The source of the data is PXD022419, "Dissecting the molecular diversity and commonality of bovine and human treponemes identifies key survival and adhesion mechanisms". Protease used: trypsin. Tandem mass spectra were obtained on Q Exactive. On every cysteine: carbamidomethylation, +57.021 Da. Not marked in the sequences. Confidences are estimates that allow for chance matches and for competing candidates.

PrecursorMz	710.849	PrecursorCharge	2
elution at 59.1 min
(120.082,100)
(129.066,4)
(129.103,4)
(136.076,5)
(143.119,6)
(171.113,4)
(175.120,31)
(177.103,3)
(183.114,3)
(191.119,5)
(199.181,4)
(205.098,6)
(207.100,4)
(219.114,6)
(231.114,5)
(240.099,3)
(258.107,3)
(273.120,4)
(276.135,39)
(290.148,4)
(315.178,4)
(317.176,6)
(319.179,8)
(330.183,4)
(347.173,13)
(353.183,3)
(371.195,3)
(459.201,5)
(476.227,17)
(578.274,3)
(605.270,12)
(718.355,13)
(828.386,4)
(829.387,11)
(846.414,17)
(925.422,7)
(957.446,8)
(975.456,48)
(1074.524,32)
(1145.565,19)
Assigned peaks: y1 +R (175.120); y2 +D (290.148); y3 +W (476.227); y4 +E (605.270); y5 +L (718.355); y6 +Q (846.414); y7 +E (975.456); y8 +V (1074.524); y9 +A (1145.565); b2 +AG (129.066); b3 +F (276.135); b4 +A (347.173); y2-NH3 (273.120); y3-NH3 (459.201); y6-NH3 (829.387); y7-H2O (957.446); a4 (319.179); int AV-CO (143.119); int AV (171.113); int GF-CO (177.103); int FA-CO (191.119); int GF (205.098); int FA (219.114); int EQ-H2O (240.099); int EQ (258.107); int EQL-H2O (353.183); int EQL (371.195); imm F (120.082)
Top hit: AGFAVEQLEWDR - 99%
Calculated mass: 1419.6783 Da
Order not fixed by the main ion series: A1-G2